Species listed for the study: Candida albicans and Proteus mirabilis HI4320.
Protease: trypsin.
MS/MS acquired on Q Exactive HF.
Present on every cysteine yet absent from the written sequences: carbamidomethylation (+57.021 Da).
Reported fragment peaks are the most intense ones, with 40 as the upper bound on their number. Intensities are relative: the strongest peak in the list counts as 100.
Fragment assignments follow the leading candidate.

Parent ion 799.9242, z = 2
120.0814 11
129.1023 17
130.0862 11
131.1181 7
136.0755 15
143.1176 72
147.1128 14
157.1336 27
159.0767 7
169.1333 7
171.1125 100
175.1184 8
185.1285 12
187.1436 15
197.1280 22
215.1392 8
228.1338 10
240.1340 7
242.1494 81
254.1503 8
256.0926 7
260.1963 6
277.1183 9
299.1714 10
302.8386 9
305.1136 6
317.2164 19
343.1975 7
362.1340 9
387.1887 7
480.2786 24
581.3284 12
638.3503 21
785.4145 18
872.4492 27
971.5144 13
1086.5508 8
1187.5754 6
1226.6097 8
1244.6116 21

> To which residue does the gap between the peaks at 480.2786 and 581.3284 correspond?
A difference of 101.0498 is observed; it matches threonine (T), residue mass 101.0477.

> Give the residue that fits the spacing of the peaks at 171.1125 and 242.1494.
The match is alanine (A): gap 71.0369, residue mass 71.0371.

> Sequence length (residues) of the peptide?
Its length is 16 residues.

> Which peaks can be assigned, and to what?
147.1128: y1 +K; 260.1963: y2 +L; 317.2164: y3 +G; 480.2786: y4 +Y; 581.3284: y5 +T; 638.3503: y6 +G; 785.4145: y7 +F; 872.4492: y8 +S; 971.5144: y9 +V; 1086.5508: y10 +D; 1244.6116: y12 +GT; 171.1125: b2 +GL; 242.1494: b3 +A; 129.1023: y1-H2O; 130.0862: y1-NH3; 1226.6097: y12-H2O; 143.1176: a2; 157.1336: int LA-CO; 159.0767: int GT; 185.1285: int LA; 343.1975: int AIGT; 387.1887: int IGTD; 120.0814: F immonium; 136.0755: Y immonium

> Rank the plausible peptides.
1. GLAIGTDVSFGTYGLK, 0.99

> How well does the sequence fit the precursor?
The error is -0.8 ppm, given a calculated m/z of 799.9249.

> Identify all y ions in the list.
y1, y2, y3, y4, y5, y6, y7, y8, y9, y10 and y12.

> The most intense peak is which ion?
The peak at m/z 171.1125 comes from b2, that is, the first 2 residues (GL), charge 1+.